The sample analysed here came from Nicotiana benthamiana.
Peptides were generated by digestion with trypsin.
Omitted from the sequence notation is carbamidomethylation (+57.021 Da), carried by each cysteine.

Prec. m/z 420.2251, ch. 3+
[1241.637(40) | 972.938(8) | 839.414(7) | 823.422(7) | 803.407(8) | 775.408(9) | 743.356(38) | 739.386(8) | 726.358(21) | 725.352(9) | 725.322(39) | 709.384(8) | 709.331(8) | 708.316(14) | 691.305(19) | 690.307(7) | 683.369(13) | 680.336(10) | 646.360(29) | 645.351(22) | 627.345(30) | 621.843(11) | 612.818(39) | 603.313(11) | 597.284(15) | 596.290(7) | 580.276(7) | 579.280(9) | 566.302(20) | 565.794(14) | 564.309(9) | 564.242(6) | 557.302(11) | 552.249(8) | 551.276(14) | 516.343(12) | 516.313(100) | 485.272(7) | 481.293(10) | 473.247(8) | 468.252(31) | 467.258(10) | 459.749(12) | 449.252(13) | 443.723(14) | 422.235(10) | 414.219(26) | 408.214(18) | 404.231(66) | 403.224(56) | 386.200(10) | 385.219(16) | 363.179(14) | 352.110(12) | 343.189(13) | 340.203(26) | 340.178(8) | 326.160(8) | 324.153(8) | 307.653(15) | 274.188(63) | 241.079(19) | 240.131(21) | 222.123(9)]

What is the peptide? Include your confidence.
QKVEEEIEVR (99%)

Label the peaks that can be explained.
y2 +VR (274.188) | y3 +E (403.224) | y4 +I (516.313) | y5 +E (645.351) | b4 (485.272) | b6 +EE (743.356) | y3-H2O (385.219) | y3-NH3 (386.200) | y5-H2O (627.345) | y9-NH3++ (557.302) | b2-NH3 (240.131) | b4-H2O (467.258) | b4-NH3 (468.252) | b5-NH3 (597.284) | b6-H2O (725.352) | b6-H2O++ (363.179) | b7-NH3 (839.414) | parent-H2O+++ (414.219)